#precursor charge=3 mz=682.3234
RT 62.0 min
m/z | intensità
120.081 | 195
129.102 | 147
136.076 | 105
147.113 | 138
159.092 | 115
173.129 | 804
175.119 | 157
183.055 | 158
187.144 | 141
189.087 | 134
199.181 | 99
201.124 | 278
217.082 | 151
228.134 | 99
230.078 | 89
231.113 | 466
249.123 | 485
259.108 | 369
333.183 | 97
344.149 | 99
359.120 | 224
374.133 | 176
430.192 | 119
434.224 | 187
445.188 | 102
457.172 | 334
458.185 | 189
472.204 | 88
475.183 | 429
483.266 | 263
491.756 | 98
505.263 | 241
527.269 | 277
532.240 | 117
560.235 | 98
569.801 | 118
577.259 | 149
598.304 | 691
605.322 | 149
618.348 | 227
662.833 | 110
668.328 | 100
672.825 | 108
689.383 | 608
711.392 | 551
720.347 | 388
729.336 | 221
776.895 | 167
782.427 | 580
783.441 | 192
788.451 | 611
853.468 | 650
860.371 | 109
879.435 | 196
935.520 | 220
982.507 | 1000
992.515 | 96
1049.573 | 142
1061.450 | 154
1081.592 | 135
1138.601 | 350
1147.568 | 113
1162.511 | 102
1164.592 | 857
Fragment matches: 175.119 y1 +R | 527.269 y4 +NTH | 598.304 y5 +A | 711.392 y6 +L | 782.427 y7 +A | 853.468 y8 +A | 982.507 y9 +E | 491.756 y9^2+ | 1081.592 y10 +V | 1138.601 y11 +G | 569.801 y11^2+ | 605.322 y12^2+ +A | 662.833 y13^2+ +D | 720.347 y14^2+ +D | 776.895 y15^2+ +L | 259.108 b2-18 | 374.133 b3-18 | 475.183 b4-18 | 249.123 a2 | 189.087 int(DT-28) | 217.082 int(DT) | 228.134 int(AGV) | 344.149 int(LDD) | 359.120 int(DDAG) | 120.081 imm. F
Proposed peptides:
- EFDTLDDAGVEAALANTHR - 99%
Molecular formula: C86H133N25O33 | Precursor error: -0.7 ppm | Backbone bonds with an ion: 13 of 18 | Neutral mass: 2043.948 Da | Residues whose order the peaks leave open: E1-T4, N16-H18

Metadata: Peptides were produced with trypsin as the protease. The instrument in this experiment was Q Exactive; ions were fragmented by HCD.